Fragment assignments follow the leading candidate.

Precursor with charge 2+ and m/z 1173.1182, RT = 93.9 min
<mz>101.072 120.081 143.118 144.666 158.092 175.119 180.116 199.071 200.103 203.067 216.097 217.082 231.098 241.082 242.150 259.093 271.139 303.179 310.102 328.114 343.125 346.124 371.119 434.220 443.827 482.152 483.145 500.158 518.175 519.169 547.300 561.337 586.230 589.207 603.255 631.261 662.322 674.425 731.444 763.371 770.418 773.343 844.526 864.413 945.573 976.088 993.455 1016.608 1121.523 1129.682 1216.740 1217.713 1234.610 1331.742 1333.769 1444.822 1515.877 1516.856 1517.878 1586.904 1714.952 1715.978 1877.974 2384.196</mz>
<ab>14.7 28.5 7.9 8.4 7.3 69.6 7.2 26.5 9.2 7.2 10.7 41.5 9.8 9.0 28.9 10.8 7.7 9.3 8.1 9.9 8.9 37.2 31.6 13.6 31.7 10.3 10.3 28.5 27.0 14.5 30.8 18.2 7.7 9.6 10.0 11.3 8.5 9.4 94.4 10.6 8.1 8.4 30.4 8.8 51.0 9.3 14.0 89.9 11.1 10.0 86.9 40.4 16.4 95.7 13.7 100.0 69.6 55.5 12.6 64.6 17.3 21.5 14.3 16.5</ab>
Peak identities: 175.119: y1 +R, 561.337: y5, 674.425: y6 +L, 731.444: y7 +G, 844.526: y8 +I, 945.573: y9 +T, 1016.608: y10 +A, 1129.682: y11 +L, 1216.740: y12 +S, 1331.742: y13 +D, 1444.822: y14 +L, 1515.877: y15 +A, 1586.904: y16 +A, 1714.952: y17 +Q, 518.175: b5, 631.261: b6 +I, 158.092: y1-NH3, 371.119: b4-H2O, 500.158: b5-H2O, 199.071: internal SE-H2O, 200.103: internal QA, 203.067: internal DS, 217.082: internal SE, 231.098: internal EE-CO, 241.082: internal EE-H2O, 242.150: internal IQ, 259.093: internal EE, 271.139: internal QAA, 328.114: internal SEE-H2O, 346.124: internal SEE, 101.072: immonium Q
Ranking:
* GDSEEIQAALDSLATIGLSTVVR (prob. 0.99)
Modified residues: none | Formula: C99H169N27O38 | Calculated monoisotopic mass: 2344.2122 Da | Mass error: +4.1 ppm | Cleavages seen: 15 of 22 | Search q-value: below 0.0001 | Protein match: HEAT repeat domain-containing protein (FUT82_09015, A0A0B7GSG4) | Observed mass: 2344.222 Da

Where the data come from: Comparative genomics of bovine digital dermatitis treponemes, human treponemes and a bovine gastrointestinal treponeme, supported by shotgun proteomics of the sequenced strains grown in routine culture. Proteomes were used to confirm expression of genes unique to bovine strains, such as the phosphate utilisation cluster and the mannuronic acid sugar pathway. Recorded for this sample: material: cell pellet. Protein cleavage by trypsin. Run on Q Exactive.